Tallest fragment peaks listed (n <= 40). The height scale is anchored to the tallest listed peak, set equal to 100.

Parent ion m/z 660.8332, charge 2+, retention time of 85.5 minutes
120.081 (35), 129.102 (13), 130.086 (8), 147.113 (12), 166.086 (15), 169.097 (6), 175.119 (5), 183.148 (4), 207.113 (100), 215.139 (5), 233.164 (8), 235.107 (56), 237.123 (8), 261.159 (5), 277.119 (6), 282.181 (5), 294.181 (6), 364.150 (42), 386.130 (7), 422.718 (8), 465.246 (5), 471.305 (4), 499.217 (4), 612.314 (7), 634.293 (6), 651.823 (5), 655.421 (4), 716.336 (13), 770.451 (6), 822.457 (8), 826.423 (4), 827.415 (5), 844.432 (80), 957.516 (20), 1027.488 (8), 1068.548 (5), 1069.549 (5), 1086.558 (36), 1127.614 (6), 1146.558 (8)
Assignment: SFELPIFGNFK with a sodium ion in place of a proton (+21.982 Da); the site is not settled - 90%
Fragment matches:
120.081 35 immonium F
129.102 13 y1-H2O
130.086 8 y1-NH3
147.113 12 y1
166.086 15 n/a
169.097 6 n/a
175.119 5 n/a
183.148 4 n/a
207.113 100 a2
215.139 5 n/a
233.164 8 IF-CO internal
235.107 56 b2
237.123 8 n/a
261.159 5 IF internal
277.119 6 n/a
282.181 5 n/a
294.181 6 y2
364.150 42 n/a
386.130 7 b3
422.718 8 n/a
465.246 5 y4
471.305 4 n/a
499.217 4 b4
612.314 7 y5
634.293 6 n/a
651.823 5 precursor-H2O++
655.421 4 n/a
716.336 13 n/a
770.451 6 n/a
822.457 8 y7
826.423 4 n/a
827.415 5 n/a
844.432 80 n/a
957.516 20 n/a
1027.488 8 b9
1068.548 5 y9-H2O
1069.549 5 y9-H2O isotope
1086.558 36 y9
1127.614 6 n/a
1146.558 8 n/a

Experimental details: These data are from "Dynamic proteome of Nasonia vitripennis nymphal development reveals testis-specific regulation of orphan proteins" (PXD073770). Organism: Nasonia vitripennis. The protease used was trypsin. The spectra were recorded on Q Exactive HF.